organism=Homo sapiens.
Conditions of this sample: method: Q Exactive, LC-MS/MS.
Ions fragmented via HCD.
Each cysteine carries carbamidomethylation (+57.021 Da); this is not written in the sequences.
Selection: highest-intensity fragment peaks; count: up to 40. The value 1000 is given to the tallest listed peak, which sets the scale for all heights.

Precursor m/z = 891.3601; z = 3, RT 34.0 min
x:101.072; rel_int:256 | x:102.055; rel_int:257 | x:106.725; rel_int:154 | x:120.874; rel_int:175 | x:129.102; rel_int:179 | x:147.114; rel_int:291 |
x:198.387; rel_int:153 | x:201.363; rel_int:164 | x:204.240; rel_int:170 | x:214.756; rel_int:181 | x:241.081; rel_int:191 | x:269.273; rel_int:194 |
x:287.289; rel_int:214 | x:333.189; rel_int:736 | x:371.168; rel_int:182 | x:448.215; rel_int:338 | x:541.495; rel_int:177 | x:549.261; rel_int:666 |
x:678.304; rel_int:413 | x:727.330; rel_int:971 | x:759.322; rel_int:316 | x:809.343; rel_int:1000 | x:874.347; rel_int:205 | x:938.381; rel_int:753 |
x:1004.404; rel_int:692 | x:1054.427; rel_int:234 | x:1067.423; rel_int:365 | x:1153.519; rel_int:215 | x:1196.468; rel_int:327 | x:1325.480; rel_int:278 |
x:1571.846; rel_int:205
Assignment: ESRQEEMNSQQEEEEMETDARS (90%)
Molecular formula: C101H162N32O49S2
Error: -0.9 ppm
Matched intensity: 57%
From protein: Splicing factor 3B subunit 2 (SF3B2, Q13435)
Location: 281-302
Order not shown by the fragments: E1-E6, M7-N8, S9-E12, A20-S22
Interpreted peaks:
imm Q	101.07
a1	102.06
y3	333.19
y4	448.22
y5	549.26
y6	678.30
b6	759.32
y7	809.34
y8	938.38
b8	1004.40
y9	1067.42
y10	1196.47